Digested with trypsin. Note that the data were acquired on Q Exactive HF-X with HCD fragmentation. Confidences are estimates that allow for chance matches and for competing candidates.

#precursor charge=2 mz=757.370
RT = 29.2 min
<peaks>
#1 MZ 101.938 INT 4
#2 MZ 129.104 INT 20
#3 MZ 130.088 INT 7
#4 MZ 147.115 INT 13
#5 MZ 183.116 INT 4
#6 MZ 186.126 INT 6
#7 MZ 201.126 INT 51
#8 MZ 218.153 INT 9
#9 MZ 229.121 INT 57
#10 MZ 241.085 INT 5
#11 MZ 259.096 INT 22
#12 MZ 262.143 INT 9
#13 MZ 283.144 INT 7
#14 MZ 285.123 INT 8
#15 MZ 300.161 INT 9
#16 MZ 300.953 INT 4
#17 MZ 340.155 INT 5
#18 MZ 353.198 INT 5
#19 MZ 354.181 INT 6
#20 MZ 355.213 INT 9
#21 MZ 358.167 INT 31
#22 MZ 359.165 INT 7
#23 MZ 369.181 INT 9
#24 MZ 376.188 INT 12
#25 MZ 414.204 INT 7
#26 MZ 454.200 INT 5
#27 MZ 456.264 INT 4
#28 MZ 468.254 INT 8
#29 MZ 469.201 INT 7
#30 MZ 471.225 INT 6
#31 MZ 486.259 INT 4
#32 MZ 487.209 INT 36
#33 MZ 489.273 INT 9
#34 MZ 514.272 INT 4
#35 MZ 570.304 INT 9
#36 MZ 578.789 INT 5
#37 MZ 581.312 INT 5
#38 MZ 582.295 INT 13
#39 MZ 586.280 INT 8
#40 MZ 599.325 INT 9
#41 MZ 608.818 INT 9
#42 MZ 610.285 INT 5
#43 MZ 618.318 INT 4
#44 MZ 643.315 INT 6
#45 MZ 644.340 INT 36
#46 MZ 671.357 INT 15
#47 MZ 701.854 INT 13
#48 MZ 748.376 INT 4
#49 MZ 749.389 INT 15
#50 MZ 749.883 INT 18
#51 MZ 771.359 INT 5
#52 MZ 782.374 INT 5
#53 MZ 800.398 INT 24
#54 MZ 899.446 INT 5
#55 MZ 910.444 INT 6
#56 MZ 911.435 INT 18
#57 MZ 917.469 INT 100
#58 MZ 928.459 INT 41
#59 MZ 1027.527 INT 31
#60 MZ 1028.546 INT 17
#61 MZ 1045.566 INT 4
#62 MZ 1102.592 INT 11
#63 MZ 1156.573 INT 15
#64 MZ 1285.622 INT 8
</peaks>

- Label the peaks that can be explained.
  y1-H2O at 129.104, y1-NH3 at 130.088, y1 at 147.115, a2 at 201.126, y2 at 218.153, b2 at 229.121, int. EE-H2O at 241.085, int. EE at 259.096, b3-H2O at 340.155, y3 at 355.213, b3 at 358.167, y4 at 456.264, b4-H2O at 469.201, b4 at 487.209, y9(2+) at 514.272, y5 at 570.304, y10(2+) at 578.789, b5 at 586.280, y11(2+) at 643.315, y6 at 671.357, y7 at 800.398, y8-H2O at 910.444, y8-NH3 at 911.435, y8 at 928.459, y9 at 1027.527, y10 at 1156.573, y11 at 1285.622

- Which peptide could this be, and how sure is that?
  * DLEEVQETNTHAK [very strong]